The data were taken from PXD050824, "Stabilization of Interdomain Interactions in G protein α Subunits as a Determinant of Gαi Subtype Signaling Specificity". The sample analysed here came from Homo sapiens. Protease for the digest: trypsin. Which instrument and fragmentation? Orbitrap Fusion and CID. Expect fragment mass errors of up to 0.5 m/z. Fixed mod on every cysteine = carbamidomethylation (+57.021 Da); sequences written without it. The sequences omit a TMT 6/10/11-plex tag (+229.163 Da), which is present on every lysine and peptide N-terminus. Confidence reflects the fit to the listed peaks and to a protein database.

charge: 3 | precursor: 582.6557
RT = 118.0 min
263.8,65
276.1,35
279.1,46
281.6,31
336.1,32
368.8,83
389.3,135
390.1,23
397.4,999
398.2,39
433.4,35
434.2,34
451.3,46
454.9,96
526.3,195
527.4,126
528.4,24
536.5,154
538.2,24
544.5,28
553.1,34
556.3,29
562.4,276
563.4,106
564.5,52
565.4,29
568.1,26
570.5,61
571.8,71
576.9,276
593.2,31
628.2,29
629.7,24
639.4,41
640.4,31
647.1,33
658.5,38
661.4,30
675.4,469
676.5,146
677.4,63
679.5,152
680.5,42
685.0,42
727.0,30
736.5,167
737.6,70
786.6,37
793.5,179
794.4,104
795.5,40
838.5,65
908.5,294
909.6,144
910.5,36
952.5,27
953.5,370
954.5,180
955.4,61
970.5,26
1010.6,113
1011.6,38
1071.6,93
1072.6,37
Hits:
1. GFQIYDGPIHLTR [99%]
Modifications: only the fixed ones | Elemental formula: C78[13C]4H125N20[15N]O21 | Explained intensity: 78% | Bond coverage: 10 of 12 | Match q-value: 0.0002 | Protein's organism: Homo sapiens | Order not fixed by the main ion series: G1-Q3
Fragment annotation:
263.8,65 = n/a
276.1,35 = y2
279.1,46 = n/a
281.6,31 = n/a
336.1,32 = n/a
368.8,83 = y6^2
389.3,135 = y3
390.1,23 = n/a
397.4,999 = y7^2
398.2,39 = n/a
433.4,35 = n/a
434.2,34 = n/a
451.3,46 = n/a
454.9,96 = y8^2
526.3,195 = y4
527.4,126 = n/a
528.4,24 = n/a
536.5,154 = y9^2
538.2,24 = n/a
544.5,28 = n/a
553.1,34 = n/a
556.3,29 = n/a
562.4,276 = b3
563.4,106 = b3 13C
564.5,52 = n/a
565.4,29 = n/a
568.1,26 = n/a
570.5,61 = n/a
571.8,71 = n/a
576.9,276 = prec-H2O^3
593.2,31 = n/a
628.2,29 = n/a
629.7,24 = n/a
639.4,41 = y5
640.4,31 = n/a
647.1,33 = n/a
658.5,38 = b4-NH3
661.4,30 = n/a
675.4,469 = b4
676.5,146 = b4 13C
677.4,63 = n/a
679.5,152 = b10^2
680.5,42 = n/a
685.0,42 = n/a
727.0,30 = n/a
736.5,167 = y6
737.6,70 = y6 13C
786.6,37 = b12^2
793.5,179 = y7
794.4,104 = y7 13C
795.5,40 = n/a
838.5,65 = b5
908.5,294 = y8
909.6,144 = y8 13C
910.5,36 = n/a
952.5,27 = n/a
953.5,370 = b6
954.5,180 = b6 13C
955.4,61 = n/a
970.5,26 = n/a
1010.6,113 = b7
1011.6,38 = b7 13C
1071.6,93 = y9
1072.6,37 = y9 13C